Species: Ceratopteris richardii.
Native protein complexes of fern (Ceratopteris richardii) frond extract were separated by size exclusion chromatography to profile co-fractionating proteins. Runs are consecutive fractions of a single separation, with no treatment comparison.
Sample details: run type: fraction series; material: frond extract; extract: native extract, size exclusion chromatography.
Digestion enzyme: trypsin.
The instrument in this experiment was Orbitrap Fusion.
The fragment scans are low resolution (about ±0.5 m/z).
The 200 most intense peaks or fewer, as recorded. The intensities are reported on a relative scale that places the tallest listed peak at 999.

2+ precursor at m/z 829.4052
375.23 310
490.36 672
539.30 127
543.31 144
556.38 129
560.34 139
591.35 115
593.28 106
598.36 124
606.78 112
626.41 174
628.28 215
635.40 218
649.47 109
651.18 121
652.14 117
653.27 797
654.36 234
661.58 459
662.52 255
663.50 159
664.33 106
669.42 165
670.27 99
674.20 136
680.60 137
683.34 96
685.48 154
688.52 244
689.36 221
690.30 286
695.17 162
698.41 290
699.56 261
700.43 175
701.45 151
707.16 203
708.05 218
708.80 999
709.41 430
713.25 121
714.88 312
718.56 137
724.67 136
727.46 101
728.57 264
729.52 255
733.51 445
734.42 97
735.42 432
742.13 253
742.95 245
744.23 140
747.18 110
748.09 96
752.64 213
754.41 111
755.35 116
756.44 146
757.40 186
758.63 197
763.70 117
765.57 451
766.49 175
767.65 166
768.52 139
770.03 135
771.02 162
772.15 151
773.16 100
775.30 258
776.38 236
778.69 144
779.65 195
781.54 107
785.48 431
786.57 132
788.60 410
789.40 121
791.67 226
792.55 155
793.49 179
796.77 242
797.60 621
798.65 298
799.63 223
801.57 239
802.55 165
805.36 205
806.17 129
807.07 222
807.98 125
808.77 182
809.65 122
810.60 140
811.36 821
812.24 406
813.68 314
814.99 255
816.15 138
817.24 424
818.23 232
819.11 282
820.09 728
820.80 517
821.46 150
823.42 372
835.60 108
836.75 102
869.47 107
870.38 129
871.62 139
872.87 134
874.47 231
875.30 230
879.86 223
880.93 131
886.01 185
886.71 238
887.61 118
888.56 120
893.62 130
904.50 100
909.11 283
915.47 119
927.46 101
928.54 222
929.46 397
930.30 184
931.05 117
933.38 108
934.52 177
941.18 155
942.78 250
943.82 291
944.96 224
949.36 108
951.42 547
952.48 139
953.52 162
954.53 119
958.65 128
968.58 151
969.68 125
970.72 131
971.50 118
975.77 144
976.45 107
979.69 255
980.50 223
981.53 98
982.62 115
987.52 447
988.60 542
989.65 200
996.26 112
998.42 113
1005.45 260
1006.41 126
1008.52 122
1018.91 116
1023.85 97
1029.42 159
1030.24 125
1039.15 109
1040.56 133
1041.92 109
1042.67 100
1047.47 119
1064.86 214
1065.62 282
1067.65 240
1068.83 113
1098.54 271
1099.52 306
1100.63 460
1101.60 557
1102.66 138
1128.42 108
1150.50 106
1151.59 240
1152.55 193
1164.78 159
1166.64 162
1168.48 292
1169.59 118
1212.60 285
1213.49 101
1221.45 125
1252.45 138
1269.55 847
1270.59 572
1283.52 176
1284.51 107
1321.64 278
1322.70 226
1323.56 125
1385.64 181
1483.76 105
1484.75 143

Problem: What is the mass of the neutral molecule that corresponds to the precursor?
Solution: 1656.796 Da. Working: subtract the proton mass 1.00728 from the m/z, then multiply by 2.

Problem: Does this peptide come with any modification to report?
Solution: Yes, oxidation on M7.

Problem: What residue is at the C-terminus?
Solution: Residue: arginine (R).

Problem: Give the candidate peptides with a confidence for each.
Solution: AGLFGNM(+15.99)QGLYDTVR (confidence 99%)

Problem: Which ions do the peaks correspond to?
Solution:
  375.23 y_3
  490.36 y_4
  560.34 b_6
  653.27 y_5
  654.36 y_5 M+1
  690.30 b_7-NH3
  708.80 y_12++
  765.57 y_13++
  820.09 p-H2O++
  823.42 y_7
  951.42 y_8
  952.48 y_8 M+1
  1005.45 b_10
  1006.41 b_10 M+1
  1098.54 y_9
  1150.50 b_11-H2O
  1168.48 b_11
  1169.59 b_11 M+1
  1212.60 y_10
  1213.49 y_10 M+1
  1269.55 y_11
  1270.59 y_11 M+1
  1283.52 b_12
  1284.51 b_12 M+1

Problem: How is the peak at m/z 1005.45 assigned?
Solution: The peak at m/z 1005.45 is assigned to b_10, which represents the first 10 residues (AGLFGNMQGL), charge 1+.

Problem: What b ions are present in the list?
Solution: b6, b10, b11 and b12.

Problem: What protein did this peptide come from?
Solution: Nucleoid-associated protein (KP509_29G037500, A0A8T2R610), residues 68 to 82.

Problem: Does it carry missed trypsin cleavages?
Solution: No, none.